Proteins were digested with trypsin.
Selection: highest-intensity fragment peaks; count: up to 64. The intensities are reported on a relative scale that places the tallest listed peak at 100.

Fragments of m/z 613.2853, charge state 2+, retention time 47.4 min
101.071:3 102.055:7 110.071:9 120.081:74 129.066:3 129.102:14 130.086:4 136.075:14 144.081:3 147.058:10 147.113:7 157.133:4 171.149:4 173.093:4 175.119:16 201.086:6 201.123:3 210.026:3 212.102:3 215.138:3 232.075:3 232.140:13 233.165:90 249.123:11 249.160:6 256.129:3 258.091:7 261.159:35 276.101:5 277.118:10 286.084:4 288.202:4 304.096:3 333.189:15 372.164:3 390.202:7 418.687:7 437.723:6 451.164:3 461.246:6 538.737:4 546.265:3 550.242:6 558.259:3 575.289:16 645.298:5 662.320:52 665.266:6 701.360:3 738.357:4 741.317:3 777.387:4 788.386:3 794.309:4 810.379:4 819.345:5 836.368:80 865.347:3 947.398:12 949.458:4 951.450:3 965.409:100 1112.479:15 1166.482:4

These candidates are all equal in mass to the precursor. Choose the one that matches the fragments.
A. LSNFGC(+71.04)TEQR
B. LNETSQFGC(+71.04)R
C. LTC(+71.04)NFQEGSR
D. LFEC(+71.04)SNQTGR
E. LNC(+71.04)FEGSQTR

D: LFEC(+71.04)SNQTGR. In terms of matched b and y ions, the counts are 3 for A, 2 for B, 3 for C, 12 for D and 2 for E.

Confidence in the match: highly likely
Peak identities: 101.071 Q immonium; 102.055 E immonium; 120.081 F immonium; 175.119 y1; 232.140 y2; 233.165 a2; 249.123 int. FE-CO; 261.159 b2; 276.101 int. EC(+71.04)-CO; 277.118 int. FE; 286.084 int. EC(+71.04)-H2O; 304.096 int. EC(+71.04); 333.189 y3; 390.202 b3; 418.687 y7++; 451.164 int. FEC(+71.04); 461.246 y4; 558.259 y5-NH3; 575.289 y5; 645.298 y6-NH3; 662.320 y6; 819.345 y7-NH3; 836.368 y7; 947.398 y8-H2O; 965.409 y8; 1112.479 y9